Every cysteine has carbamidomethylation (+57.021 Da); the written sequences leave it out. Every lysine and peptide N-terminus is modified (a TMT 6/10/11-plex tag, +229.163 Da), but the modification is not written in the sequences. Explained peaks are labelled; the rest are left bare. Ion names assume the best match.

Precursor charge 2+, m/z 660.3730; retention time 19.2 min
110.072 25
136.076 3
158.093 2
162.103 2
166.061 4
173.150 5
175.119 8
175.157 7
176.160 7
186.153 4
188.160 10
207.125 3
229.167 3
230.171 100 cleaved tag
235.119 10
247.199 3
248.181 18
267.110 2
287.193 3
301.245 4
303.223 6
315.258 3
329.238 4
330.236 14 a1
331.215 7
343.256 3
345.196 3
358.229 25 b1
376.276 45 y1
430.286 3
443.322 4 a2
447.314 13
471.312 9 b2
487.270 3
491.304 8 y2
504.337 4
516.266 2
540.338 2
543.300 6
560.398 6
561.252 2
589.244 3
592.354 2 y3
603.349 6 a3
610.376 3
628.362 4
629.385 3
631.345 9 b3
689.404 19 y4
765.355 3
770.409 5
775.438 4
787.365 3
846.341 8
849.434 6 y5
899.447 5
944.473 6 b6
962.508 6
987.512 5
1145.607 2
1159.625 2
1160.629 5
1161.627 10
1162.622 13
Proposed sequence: QLCPTDK
Reliability: secure, 99%
Elemental formula: C51[13C]8H100N12[15N]2O17S
Monoisotopic mass: 1318.7321 Da
Intensity explained: 48%
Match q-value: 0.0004
Protein: Unconventional myosin-Ig (MYO1G, B0I1T2)
Location: 501-507
Observed mass: 1318.731 Da
Order taken from the database: none

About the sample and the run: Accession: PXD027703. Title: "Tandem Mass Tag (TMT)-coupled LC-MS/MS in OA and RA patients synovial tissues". Organism(s): Homo sapiens. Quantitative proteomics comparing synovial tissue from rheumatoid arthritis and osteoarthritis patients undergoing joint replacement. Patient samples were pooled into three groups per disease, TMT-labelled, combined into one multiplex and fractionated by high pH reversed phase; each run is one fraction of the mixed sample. Recorded for this sample: run type: fraction series; material: synovial tissue; mixed groups: rheumatoid arthritis pools and osteoarthritis pools; extract: high pH reversed-phase peptide fraction. enzyme=trypsin. Which instrument and fragmentation? Q Exactive and HCD.